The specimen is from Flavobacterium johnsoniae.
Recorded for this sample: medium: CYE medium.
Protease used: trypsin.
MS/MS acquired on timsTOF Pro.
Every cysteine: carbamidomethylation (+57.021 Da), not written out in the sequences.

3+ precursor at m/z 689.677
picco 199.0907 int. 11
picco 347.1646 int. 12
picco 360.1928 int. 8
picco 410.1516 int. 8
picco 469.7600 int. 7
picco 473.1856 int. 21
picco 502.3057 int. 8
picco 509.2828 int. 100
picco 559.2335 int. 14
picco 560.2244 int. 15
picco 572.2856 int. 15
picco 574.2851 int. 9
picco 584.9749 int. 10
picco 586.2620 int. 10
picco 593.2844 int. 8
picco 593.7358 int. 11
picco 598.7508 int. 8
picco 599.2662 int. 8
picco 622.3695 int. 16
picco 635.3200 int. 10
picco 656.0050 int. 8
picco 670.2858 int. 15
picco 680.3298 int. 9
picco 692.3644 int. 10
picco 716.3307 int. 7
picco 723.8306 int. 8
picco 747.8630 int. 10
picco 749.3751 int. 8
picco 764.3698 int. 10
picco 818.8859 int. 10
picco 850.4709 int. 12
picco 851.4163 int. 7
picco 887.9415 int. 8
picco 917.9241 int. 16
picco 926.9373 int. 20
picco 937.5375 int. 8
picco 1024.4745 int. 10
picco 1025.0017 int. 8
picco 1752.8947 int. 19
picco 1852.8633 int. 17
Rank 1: TLGWNDISENSDLIPAGHK
Estimated confidence: 90%
Mods: none | Molecular formula: C90H139N25O31 | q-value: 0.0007 | Source protein: Methionine--tRNA ligase (metG, A5FLM7) | Position in protein: 544-562 | Organism: Flavobacterium johnsoniae | Measured neutral mass: 2066.009 Da | Residues the ladder does not order: T1-L2, G3-N5, D6-S11, D12-L13, P15-K19
Ions assigned: y5 at 509.2828 | y6 at 622.3695 | y8 at 850.4709 | y17 at 1852.8633 | y17(2+) at 926.9373 | b5 at 572.2856 | y17-H2O(2+) at 917.9241 | b6-NH3 at 670.2858